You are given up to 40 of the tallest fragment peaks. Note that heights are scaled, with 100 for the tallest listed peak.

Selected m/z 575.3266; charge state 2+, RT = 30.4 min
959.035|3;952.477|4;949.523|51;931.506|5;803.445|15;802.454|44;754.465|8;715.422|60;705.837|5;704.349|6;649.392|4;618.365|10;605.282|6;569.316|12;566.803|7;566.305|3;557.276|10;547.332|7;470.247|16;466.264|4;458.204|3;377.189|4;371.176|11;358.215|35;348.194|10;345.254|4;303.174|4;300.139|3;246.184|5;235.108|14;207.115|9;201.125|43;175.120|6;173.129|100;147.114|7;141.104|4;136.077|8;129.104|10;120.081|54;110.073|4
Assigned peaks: 147.114 (y1 +K), 246.184 (y2 +V), 345.254 (y3 +V), 547.332 (y5 +MA), 618.365 (y6 +A), 715.422 (y7 +P), 358.215 (y7++), 802.454 (y8 +S), 949.523 (y9 +F), 201.125 (b2 +SL), 348.194 (b3 +F), 129.104 (y1-H2O), 931.506 (y9-H2O), 466.264 (y9-H2O++), 173.129 (a2), 207.115 (int(FS-CO)), 235.108 (int(FS)), 300.139 (int(PAM)), 371.176 (int(PAMA)), 470.247 (int(PAMAV)), 569.316 (int(PAMAVV)), 120.081 (immonium F)
Matches:
* SLFSPAMAVVK (prob. 0.99)
Monoisotopic mass: 1148.6264 Da
Bond coverage: 8 of 10
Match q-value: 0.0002
Measured neutral mass: 1148.639 Da
Order taken from the database: S1-L2, M7-A8

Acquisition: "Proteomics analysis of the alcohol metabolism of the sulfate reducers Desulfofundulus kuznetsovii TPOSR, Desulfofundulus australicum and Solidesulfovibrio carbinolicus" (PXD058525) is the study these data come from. The sample: material: cells; genotype: wild type; treatment: electron donor: ethanol; dose: 20 mM; medium: sulfate basal medium with cobalt and vitamin B12; time: mid-exponential phase. Digestion of the proteins employed trypsin. The peptide ions were fragmented by HCD; the mass spectrometer was Orbitrap Exploris 480.